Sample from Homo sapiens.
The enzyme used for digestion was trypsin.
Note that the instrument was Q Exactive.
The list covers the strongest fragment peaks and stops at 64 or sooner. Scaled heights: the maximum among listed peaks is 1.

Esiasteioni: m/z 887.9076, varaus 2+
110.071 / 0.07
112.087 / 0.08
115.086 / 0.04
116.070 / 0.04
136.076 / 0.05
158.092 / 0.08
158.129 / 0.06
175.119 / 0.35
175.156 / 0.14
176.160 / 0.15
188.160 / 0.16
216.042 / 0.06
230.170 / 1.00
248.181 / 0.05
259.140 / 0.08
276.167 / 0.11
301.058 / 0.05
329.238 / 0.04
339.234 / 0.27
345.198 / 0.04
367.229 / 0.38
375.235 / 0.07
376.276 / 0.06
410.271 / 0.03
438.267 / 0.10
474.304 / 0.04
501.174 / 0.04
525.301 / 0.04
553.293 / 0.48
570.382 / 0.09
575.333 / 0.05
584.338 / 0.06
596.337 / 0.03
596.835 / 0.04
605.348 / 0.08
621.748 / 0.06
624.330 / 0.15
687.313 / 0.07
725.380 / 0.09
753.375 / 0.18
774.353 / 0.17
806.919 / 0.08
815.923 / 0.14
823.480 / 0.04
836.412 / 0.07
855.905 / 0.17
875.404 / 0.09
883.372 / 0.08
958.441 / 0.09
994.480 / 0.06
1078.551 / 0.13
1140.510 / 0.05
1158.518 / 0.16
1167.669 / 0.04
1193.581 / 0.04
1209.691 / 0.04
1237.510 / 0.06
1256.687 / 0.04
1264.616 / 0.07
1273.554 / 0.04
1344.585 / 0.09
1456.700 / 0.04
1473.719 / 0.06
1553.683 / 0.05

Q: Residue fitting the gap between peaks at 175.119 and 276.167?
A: A difference of 101.048 is observed; it matches threonine (T), residue mass 101.048.

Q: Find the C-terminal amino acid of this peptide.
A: R, arginine.

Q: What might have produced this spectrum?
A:
1. [TMT6plex]-HADAEM[Oxidation]TGY[Phospho]VVTR (high)

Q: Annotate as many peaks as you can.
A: {"H immonium": 110.071, "R-NH3 immonium": 112.087, "Y immonium": 136.076, "y1-NH3": 158.092, "y1": 175.119, "Y(ph) immonium": 216.042, "intact tag": 230.170, "y2-NH3": 259.140, "y2": 276.167, "a1": 339.234, "b1": 367.229, "y3": 375.235, "a2": 410.271, "b2": 438.267, "y4": 474.304, "int TGY[Phospho]V": 501.174, "a3": 525.301, "b3": 553.293, "a4": 596.337, "b4": 624.330, "a5": 725.380, "b5": 753.375, "y6": 774.353, "b6-CH4SO": 836.412, "prec-CH4SO²⁺": 855.905, "y7": 875.404, "y8-CH4SO": 958.441, "b8-CH4SO": 994.480, "y10-CH4SO": 1158.518, "b9-CH4SO": 1237.510, "y11-CH4SO": 1273.554, "y12-CH4SO": 1344.585}

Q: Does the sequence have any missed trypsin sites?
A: No.

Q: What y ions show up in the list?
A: y1, y2, y3, y4, y6 and y7.

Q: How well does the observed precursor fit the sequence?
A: The calculated m/z is 887.9053, so the error is +2.6 ppm.